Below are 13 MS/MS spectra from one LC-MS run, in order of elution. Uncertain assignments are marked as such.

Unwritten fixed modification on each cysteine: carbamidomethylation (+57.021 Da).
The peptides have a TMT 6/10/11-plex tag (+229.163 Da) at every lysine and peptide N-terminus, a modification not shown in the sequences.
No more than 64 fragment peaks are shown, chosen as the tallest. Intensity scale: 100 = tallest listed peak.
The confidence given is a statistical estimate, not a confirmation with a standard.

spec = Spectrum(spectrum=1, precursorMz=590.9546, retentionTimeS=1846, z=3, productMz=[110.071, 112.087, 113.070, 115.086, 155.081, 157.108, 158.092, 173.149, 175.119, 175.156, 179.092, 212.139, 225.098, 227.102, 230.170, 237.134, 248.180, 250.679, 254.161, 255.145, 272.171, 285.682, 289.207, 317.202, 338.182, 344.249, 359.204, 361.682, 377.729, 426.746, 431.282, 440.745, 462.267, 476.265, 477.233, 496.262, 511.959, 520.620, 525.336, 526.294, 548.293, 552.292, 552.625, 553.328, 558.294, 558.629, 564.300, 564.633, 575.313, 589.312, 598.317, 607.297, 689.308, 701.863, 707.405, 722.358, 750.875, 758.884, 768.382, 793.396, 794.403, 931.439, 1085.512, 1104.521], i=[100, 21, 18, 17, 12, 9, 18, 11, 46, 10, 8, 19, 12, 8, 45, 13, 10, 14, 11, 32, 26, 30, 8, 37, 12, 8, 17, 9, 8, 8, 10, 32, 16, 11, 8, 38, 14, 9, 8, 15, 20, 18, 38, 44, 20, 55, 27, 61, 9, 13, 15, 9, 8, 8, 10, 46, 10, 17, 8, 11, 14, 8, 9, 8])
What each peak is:
175.119,y1 +R
272.171,y2 +P
359.204,y3 +S
496.262,y4 +H
722.358,y6 +PE
361.682,y6^2
793.396,y7 +A
317.202,b1 +S
285.682,b3^2 +PR
157.108,y1-H2O
158.092,y1-NH3
254.161,y2-H2O
255.145,y2-NH3
607.297,y5-H2O
553.328,b3-NH3
707.405,b5-NH3
440.745,b7-H3PO4^2
476.265,b8-H3PO4^2
589.312,b10-H3PO4^2
289.207,a1
558.294,parent-H3PO4^3
155.081,internal PG
225.098,internal HS
227.102,internal PE
110.071,imm. H
112.087,imm. R-NH3
230.170,whole tag
What it could be:
  SPRPGSS[Phospho]APEHSPR, 75%
  SPRPGS[Phospho]SAPEHSPR, 25%
The fragments leave the site open.

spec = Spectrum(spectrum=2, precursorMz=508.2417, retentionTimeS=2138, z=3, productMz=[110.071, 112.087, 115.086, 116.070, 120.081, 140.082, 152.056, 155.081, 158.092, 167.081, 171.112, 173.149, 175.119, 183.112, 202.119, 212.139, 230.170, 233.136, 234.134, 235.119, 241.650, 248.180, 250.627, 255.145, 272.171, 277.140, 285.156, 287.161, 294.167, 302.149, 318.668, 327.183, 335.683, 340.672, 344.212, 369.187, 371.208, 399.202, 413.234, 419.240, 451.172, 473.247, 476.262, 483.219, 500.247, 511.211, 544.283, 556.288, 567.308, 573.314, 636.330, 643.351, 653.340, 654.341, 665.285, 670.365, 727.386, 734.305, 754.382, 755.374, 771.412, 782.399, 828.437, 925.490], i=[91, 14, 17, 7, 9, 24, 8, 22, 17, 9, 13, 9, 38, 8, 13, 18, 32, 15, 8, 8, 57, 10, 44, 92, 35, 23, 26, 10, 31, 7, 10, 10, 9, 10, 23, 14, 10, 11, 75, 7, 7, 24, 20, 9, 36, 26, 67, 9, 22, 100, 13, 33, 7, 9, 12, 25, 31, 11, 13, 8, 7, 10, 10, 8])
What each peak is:
175.119,y1 +R
272.171,y2 +P
473.247,y4 +SN
544.283,y5 +A
643.351,y6 +V
771.412,y7 +Q
344.212,b1 +N
511.211,b2 +S[Phospho]
665.285,b4 +PG
158.092,y1-NH3
255.145,y2-NH3
369.187,y3-NH3
754.382,y7-NH3
413.234,b2-H3PO4
567.308,b4-H3PO4
654.341,b5-H3PO4
734.305,b5-H2O
782.399,b6-H3PO4
483.219,a2
112.087,imm. R-NH3
230.170,whole tag
What it could be:
  NS[Phospho]PGSQVASNPR, 90%
Modified residues: phosphorylation on S2 | Order not shown by the fragments: P3-G4, S9-N10

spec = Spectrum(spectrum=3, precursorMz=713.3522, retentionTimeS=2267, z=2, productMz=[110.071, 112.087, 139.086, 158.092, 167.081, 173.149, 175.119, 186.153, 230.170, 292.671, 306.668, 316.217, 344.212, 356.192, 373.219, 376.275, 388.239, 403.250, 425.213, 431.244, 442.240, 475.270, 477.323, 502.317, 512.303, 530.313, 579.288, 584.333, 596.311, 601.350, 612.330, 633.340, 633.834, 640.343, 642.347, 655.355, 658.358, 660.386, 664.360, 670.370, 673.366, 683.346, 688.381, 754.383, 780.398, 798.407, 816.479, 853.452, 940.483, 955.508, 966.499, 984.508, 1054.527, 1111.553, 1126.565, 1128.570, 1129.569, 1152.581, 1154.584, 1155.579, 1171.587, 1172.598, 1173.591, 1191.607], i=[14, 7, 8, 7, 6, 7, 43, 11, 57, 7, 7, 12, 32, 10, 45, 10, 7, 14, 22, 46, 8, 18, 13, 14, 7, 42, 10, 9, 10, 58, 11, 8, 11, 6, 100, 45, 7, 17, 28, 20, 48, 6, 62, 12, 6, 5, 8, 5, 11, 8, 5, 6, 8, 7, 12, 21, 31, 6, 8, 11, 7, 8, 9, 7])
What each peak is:
175.119,y1 +R
373.219,y3 +PT
344.212,b1 +N
431.244,b2 +S
530.313,b3 +V
601.350,b4 +A
688.381,b5 +S
158.092,y1-NH3
356.192,y3-NH3
442.240,y4-H3PO4
640.343,y6-H3PO4
798.407,y8-H3PO4
984.508,y10-H3PO4
512.303,b3-H2O
670.370,b5-H2O
955.508,b8-H3PO4
316.217,a1
403.250,a2
502.317,a3
660.386,a5
664.360,parent-H3PO4^2
112.087,imm. R-NH3
230.170,whole tag
What it could be:
  NSVASPTS[Phospho]PTR, 95%
Modified residues: phosphorylation on S8 | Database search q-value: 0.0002 | Order not shown by the fragments: P6-S8, P9-T10

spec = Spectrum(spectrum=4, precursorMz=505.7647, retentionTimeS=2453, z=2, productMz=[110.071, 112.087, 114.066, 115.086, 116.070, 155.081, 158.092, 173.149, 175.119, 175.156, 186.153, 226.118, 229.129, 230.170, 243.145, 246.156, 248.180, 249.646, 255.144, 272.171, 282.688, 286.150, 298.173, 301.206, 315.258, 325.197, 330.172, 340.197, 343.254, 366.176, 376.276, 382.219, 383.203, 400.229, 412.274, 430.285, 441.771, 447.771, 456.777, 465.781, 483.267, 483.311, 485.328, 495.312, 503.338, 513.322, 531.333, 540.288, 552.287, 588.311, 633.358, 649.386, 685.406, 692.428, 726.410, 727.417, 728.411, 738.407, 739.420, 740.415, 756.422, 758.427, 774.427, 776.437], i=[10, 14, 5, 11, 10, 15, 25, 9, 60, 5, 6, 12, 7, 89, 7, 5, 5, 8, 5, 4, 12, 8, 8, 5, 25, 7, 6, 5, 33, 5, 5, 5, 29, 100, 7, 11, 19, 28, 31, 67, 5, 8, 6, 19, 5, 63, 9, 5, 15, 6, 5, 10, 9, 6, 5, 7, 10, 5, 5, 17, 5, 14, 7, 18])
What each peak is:
175.119,y1 +R
246.156,y2 +A
400.229,y4 +PG
343.254,b1 +L
430.285,b2 +S
158.092,y1-NH3
229.129,y2-NH3
286.150,y3-NH3
382.219,y4-H2O
383.203,y4-NH3
483.267,y5-H3PO4
412.274,b2-H2O
513.322,b3-H3PO4
315.258,a1
456.777,parent-H3PO4^2
155.081,internal PG
226.118,internal PGA
112.087,imm. R-NH3
230.170,whole tag
What it could be:
  LST[Phospho]PGAR, 98%
Modified residues: phosphorylation on T3 | Order not shown by the fragments: P4-G5

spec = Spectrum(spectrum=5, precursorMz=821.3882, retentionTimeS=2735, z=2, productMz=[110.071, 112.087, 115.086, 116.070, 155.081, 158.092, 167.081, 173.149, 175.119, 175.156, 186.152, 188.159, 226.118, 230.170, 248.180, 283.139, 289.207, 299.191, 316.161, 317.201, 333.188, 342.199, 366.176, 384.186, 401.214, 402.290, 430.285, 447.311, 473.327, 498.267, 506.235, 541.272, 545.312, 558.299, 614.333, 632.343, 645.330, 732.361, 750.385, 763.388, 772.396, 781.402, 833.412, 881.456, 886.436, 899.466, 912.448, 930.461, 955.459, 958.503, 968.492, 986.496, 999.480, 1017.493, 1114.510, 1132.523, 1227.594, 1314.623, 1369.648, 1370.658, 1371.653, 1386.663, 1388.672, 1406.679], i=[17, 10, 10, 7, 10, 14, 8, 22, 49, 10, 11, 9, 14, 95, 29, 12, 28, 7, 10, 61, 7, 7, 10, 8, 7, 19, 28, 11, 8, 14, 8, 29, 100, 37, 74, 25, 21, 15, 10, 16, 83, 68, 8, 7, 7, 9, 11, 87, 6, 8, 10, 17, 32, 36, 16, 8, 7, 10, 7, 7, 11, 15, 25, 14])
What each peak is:
175.119,y1 +R
333.188,y3 +GT
558.299,y6 +PGA
645.330,y7 +S
732.361,y8 +S
833.412,y9 +T
930.461,y10 +P
317.201,b1 +S
430.285,b2 +L
545.312,b3 +D
158.092,y1-NH3
316.161,y3-NH3
541.272,y6-NH3
912.448,y10-H2O
999.480,y11-H3PO4
1114.510,y12-H3PO4
1227.594,y13-H3PO4
614.333,b4-H3PO4
899.466,b7-H3PO4
986.496,b8-H3PO4
289.207,a1
402.290,a2
772.396,parent-H3PO4^2
155.081,internal PG
226.118,internal PGA
283.139,internal PGAG
384.186,internal PGAGT
112.087,imm. R-NH3
230.170,whole tag
What it could be:
  SLDS[Phospho]PTSSPGAGTR, 98%
Modified residues: phosphorylation on S4 | Order not shown by the fragments: P9-A11, G12-T13

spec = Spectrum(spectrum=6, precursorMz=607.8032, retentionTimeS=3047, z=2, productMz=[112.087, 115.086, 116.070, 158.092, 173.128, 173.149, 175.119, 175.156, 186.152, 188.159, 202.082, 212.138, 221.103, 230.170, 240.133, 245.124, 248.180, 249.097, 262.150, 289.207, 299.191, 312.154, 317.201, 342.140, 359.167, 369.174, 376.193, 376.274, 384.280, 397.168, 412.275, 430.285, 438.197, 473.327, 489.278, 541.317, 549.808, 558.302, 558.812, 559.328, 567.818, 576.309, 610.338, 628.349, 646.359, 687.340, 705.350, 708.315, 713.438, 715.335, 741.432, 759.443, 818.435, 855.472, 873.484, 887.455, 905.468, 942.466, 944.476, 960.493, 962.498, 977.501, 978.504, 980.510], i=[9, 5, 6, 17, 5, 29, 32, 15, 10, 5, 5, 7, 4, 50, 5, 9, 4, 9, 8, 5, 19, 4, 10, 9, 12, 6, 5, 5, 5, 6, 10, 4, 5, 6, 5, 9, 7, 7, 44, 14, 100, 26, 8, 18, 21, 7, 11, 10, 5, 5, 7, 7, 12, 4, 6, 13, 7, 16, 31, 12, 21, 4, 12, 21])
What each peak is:
175.119,y1 +R
262.150,y2 +S
376.193,y3 +N
489.278,y4 +I
576.309,y5 +S
705.350,y6 +E
818.435,y7 +L
397.168,b1 +S[Phospho]
158.092,y1-NH3
245.124,y2-NH3
359.167,y3-NH3
558.302,y5-H2O
687.340,y6-H2O
412.275,b2-H3PO4
541.317,b3-H3PO4
628.349,b4-H3PO4
708.315,b4-H2O
741.432,b5-H3PO4
855.472,b6-H3PO4
369.174,a1
558.812,parent-H3PO4^2
112.087,imm. R-NH3
230.170,whole tag
What it could be:
  S[Phospho]LESINSR, 98%
Modified residues: phosphorylation on S1 | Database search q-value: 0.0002 | Order not shown by the fragments: none

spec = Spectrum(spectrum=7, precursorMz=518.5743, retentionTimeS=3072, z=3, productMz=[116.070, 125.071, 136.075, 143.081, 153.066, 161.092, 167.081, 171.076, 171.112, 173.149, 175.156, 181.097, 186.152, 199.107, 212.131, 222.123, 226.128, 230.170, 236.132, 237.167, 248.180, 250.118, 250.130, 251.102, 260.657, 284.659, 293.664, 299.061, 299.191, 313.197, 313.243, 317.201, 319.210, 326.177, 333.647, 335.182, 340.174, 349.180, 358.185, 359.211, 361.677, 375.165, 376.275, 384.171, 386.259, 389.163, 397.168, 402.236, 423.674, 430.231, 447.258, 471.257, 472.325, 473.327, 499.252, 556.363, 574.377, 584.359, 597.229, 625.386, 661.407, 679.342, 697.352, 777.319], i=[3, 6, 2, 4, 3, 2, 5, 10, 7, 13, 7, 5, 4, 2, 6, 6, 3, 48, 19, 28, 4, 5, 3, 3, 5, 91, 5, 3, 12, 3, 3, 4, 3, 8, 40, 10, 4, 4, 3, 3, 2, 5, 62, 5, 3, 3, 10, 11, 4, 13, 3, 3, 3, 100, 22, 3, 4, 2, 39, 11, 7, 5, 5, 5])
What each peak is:
376.275,y1 +K
473.327,y2 +P
237.167,y2^2
574.377,y3 +T
661.407,y4 +S
397.168,b1 +S[Phospho]
556.363,y3-H2O
430.231,b2-H3PO4
597.229,b3-H3PO4
230.170,whole tag
What it could be:
  S[Phospho]MS[Phospho]PTSTPK, 99%
Modified residues: phosphorylation on S1 and phosphorylation on S3 | Order not shown by the fragments: M2-T5

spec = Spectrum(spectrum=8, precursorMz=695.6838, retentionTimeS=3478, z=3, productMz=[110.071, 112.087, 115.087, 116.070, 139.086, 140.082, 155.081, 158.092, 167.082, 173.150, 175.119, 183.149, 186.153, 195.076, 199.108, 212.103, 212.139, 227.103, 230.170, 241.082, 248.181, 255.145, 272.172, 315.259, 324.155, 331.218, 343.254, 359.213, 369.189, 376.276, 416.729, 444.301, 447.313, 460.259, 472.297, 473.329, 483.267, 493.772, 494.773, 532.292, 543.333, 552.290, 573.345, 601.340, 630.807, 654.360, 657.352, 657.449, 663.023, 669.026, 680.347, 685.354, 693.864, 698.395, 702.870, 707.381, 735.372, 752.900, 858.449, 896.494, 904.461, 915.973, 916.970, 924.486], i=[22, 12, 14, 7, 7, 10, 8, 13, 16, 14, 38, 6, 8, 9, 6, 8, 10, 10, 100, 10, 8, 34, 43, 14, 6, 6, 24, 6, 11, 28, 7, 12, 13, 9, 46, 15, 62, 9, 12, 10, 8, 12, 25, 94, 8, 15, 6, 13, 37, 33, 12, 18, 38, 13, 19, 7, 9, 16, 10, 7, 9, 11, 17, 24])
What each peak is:
175.119,y1 +R
272.172,y2 +P
483.267,y4 +PN
343.254,b1 +L
472.297,b2 +E
601.340,b3 +E
698.395,b4 +P
924.486,b6 +PE
654.360,b9^2 +LNR
158.092,y1-NH3
255.145,y2-NH3
369.189,y3-NH3
552.290,y5-H3PO4
680.347,y6-H3PO4
532.292,y9-H3PO4^2
693.864,y12-H3PO4^2
752.900,b11-H3PO4^2
858.449,b13-H3PO4^2
315.259,a1
444.301,a2
573.345,a3
896.494,a6
663.023,parent-H3PO4^3
199.108,internal EP-CO
212.103,internal PN
227.103,internal EP
324.155,internal EPP
707.381,internal PPELNR
112.087,imm. R-NH3
230.170,whole tag
What it could be:
  LEEPPELNRQS[Phospho]PNPR, 99%
Modified residues: phosphorylation on S11 | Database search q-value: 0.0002 | Order not shown by the fragments: P5-E6, L7-R9, Q10-S11, P12-N13

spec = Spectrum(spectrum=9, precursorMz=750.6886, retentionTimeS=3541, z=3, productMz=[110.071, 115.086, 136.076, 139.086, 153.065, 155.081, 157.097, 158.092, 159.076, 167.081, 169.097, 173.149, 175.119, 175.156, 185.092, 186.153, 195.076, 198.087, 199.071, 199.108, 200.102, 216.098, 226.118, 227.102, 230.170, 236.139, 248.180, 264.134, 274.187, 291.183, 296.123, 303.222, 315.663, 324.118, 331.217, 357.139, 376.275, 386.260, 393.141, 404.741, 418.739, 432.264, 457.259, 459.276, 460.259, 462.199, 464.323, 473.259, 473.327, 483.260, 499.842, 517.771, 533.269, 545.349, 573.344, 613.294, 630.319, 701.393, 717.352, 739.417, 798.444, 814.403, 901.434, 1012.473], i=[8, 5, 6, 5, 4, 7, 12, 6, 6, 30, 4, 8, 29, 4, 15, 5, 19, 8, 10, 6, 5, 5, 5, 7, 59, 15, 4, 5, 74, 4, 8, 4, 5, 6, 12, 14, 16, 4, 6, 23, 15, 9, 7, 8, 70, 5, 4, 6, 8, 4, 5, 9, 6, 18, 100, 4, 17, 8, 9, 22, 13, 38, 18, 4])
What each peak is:
175.119,y1 +R
274.187,y2 +V
533.269,y5 +SGD
630.319,y6 +P
315.663,y6^2
717.352,y7 +S
814.403,y8 +P
901.434,y9 +S
331.217,b1 +T
460.259,b2 +E
573.344,b3 +L
158.092,y1-NH3
613.294,y6-NH3
1012.473,y10-NH3
739.417,b5-H3PO4
303.222,a1
432.264,a2
545.349,a3
157.097,internal SP-CO
159.076,internal SA
167.081,internal SP-H2O
185.092,internal SP
198.087,internal QS-H2O
199.108,internal PE-CO
200.102,internal AQ
216.098,internal QS
227.102,internal PE
357.139,internal PSGD
230.170,whole tag
What it could be:
  TELPS[Phospho]PESAQSPSPSGDVR, 99%
Modified residues: phosphorylation on S5 | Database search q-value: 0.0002 | Order not shown by the fragments: P4-Q10, S15-D17

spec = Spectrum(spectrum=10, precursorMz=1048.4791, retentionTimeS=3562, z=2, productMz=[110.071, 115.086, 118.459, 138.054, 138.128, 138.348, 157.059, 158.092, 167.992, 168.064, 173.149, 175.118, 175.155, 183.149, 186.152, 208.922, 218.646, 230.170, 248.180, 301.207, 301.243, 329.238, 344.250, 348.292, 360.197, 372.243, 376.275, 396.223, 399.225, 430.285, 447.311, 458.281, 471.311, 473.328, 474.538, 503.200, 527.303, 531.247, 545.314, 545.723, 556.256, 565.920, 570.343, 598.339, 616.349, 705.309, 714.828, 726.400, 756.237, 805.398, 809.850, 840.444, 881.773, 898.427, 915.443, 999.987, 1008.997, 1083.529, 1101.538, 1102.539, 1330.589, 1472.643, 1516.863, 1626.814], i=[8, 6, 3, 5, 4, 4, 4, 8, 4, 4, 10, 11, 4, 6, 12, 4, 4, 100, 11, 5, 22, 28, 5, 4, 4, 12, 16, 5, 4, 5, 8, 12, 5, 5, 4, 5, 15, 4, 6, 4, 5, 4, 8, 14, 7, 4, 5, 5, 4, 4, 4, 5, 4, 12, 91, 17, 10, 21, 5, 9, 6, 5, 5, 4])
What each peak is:
175.118,y1 +R
360.197,y4 +AGG
705.309,y8
915.443,y10 +PL
329.238,b1 +V
458.281,b2 +E
158.092,y1-NH3
503.200,y5-NH3
527.303,b3-H3PO4
598.339,b4-H3PO4
726.400,b6-H3PO4
840.444,b8-H3PO4
1083.529,b11-H3PO4
301.243,a1
430.285,a2
396.223,internal PLGGA
556.256,internal PLGGAC
230.170,whole tag
What it could be:
  VES[Phospho]AAGGGAGDPLGGACAGGR, 99%
Modified residues: phosphorylation on S3 | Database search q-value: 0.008 | Order not shown by the fragments: S3-D11, P12-L13, G14-C17, A18-G20

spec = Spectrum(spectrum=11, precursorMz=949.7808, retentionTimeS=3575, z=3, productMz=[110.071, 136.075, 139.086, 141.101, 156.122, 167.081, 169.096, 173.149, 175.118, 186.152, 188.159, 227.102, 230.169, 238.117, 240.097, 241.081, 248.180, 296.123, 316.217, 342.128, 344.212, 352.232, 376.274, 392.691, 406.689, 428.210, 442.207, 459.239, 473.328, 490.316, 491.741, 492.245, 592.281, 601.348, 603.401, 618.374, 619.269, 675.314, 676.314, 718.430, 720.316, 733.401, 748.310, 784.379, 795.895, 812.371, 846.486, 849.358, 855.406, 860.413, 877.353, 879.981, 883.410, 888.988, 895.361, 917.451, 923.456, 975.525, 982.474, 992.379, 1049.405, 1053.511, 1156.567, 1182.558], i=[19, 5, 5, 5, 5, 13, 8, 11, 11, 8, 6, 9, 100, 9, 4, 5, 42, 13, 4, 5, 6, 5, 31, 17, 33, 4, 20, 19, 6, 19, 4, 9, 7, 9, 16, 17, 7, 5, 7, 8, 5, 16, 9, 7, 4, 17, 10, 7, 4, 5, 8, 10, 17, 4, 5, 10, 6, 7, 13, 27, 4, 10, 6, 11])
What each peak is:
376.274,y1 +K
490.316,y2 +N
603.401,y3 +L
718.430,y4 +D
344.212,b1 +N
459.239,b2 +D
619.269,b3 +C
748.310,b4 +E
877.353,b5 +E
879.981,y12-H3PO4^2
442.207,b2-NH3
316.217,a1
720.316,a4
849.358,a5
230.169,whole tag
What it could be:
  NDCEENGLAKES[Phospho]EDDLNK, 99%
Modified residues: phosphorylation on S12 | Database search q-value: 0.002 | Order not shown by the fragments: N6-D14

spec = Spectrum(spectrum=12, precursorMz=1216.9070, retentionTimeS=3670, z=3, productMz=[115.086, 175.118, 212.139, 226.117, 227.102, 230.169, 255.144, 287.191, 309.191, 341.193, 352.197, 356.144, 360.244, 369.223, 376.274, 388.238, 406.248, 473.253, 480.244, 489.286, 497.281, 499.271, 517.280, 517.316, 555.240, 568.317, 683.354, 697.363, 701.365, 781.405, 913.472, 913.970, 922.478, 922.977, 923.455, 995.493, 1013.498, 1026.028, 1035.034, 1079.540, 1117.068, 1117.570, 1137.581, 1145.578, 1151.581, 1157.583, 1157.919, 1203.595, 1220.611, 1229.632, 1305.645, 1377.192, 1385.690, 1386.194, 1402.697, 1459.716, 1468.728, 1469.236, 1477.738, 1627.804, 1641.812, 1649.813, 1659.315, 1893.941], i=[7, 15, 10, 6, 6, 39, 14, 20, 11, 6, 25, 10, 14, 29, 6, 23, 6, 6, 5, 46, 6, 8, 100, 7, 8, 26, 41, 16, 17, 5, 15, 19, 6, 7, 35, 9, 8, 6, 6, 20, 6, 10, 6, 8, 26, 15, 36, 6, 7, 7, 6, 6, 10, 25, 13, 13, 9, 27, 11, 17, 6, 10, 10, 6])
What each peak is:
175.118,y1 +R
369.223,y3 +PP
497.281,y4 +Q
568.317,y5 +A
697.363,y6 +E
923.455,y8 +PE
1079.540,y10 +GV
1305.645,y12 +PE
1402.697,y13 +P
1459.716,y14 +G
1627.804,y16 +PA
287.191,b1 +G
388.238,b2 +T
517.280,b3 +E
701.365,b5 +PS
255.144,y2-NH3
352.197,y3-NH3
1117.068,y22-H3PO4^2
1229.632,y24-H3PO4^2
499.271,b3-H2O
683.354,b5-H2O
995.493,b9-H3PO4
1220.611,b11-H3PO4
360.244,a2
489.286,a3
226.117,internal PQ
227.102,internal EP
341.193,internal PSR
356.144,internal PEE
480.244,internal PPEGV
555.240,internal PEEAQ
230.169,whole tag
1117.570,y22-H3PO4^2+i
What it could be:
  GTEPSPGGT[Phospho]PQPSRPVS[Phospho]PAGPPEGVPEEAQPPR, 65%
  GTEPSPGGT[Phospho]PQPS[Phospho]RPVSPAGPPEGVPEEAQPPR, 20%
  GTEPS[Phospho]PGGTPQPSRPVS[Phospho]PAGPPEGVPEEAQPPR, 5%
The fragments leave the site open.

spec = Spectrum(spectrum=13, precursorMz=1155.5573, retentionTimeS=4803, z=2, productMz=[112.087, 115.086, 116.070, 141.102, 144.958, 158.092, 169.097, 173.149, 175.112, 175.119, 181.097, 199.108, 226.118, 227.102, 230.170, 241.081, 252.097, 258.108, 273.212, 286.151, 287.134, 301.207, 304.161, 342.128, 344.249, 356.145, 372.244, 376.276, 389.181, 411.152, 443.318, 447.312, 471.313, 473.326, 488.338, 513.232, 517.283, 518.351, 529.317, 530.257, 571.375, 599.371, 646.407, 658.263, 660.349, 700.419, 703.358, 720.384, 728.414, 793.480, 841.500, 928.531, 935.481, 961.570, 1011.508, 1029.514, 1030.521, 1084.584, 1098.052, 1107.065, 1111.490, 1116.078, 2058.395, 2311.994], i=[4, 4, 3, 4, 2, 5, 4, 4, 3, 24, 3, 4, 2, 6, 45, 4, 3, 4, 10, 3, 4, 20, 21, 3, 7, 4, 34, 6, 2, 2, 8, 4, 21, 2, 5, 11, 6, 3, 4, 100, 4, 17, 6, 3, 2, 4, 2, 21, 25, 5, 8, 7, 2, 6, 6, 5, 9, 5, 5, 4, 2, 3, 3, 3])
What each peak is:
175.119,y1 +R
304.161,y2 +E
530.257,y4 +PE
301.207,b1 +A
372.244,b2 +A
471.313,b3 +V
599.371,b4 +Q
728.414,b5 +E
841.500,b6 +L
928.531,b7 +S
158.092,y1-NH3
286.151,y2-H2O
287.134,y2-NH3
513.232,y4-NH3
1084.584,b9-H3PO4
273.212,a1
344.249,a2
443.318,a3
571.375,a4
700.419,a5
199.108,internal PE-CO
227.102,internal PE
258.108,internal QE
342.128,internal EDP
356.145,internal PEE
112.087,imm. R-NH3
230.170,whole tag
What it could be:
  AAVQELSSS[Phospho]ILAGEDPEER, 50%
  AAVQELSS[Phospho]SILAGEDPEER, 45%
The fragments leave the site open.

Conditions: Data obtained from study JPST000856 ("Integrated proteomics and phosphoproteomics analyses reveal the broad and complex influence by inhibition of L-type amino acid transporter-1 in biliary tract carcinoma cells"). Organism(s): Homo sapiens. Recorded for this sample: strain: HuCCT1; material: biliary tract cancer cells; extract: IMAC phosphopeptide enrichment. Digestion protease: trypsin. Measured on Q Exactive.